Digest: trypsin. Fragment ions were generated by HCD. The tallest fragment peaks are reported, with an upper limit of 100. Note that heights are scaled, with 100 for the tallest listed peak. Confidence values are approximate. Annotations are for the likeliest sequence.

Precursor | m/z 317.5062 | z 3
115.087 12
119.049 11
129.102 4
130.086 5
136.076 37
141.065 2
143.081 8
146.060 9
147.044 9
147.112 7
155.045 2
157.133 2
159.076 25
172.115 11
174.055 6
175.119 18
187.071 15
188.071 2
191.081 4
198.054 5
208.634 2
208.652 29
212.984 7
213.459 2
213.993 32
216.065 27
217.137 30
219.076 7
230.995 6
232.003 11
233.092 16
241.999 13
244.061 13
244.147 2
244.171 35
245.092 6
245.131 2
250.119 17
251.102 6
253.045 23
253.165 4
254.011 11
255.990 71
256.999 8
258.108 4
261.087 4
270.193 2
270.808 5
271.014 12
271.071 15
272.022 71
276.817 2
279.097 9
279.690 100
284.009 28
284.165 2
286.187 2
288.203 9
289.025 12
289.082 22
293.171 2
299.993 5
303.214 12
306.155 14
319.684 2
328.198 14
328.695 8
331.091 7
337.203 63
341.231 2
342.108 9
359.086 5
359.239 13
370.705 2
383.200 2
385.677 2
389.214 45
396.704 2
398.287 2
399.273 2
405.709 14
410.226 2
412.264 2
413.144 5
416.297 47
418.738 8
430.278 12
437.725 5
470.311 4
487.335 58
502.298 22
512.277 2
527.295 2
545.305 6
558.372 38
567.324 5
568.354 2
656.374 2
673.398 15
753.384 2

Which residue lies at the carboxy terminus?
The residue is lysine (K).

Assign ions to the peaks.
147.112 (y(1)+); 303.214 (y(2)+); 416.297 (y(3)+); 208.652 (y(3)++); 487.335 (y(4)+); 244.171 (y(4)++); 558.372 (y(5)+); 279.690 (y(5)++); 673.398 (y(6)+); 337.203 (y(6)++); 418.738 (y(7)++); 129.102 (y(1)-H2O+); 130.086 (y(1)-NH3+); 286.187 (y(2)-NH3+); 398.287 (y(3)-H2O+); 399.273 (y(3)-NH3+); 470.311 (y(4)-NH3+); 656.374 (y(6)-NH3+); 328.198 (y(6)-H2O++); 261.087 (b(2)-NH3+); 250.119 (a(2)+); 258.108 (internal DAA); 341.231 (internal ALR); 412.264 (internal AALR); 136.076 (immonium Y)

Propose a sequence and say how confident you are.
- NYDAALRK	99%

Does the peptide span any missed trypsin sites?
Missed cleavage count: 1; located after R7.

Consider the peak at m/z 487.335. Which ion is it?
m/z 487.335, ion y(4)+, the last 4 residues (ALRK), charge 1+.

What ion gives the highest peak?
The identity of the m/z 279.690 peak is y(5)++: the last 5 residues (AALRK), charge 2+.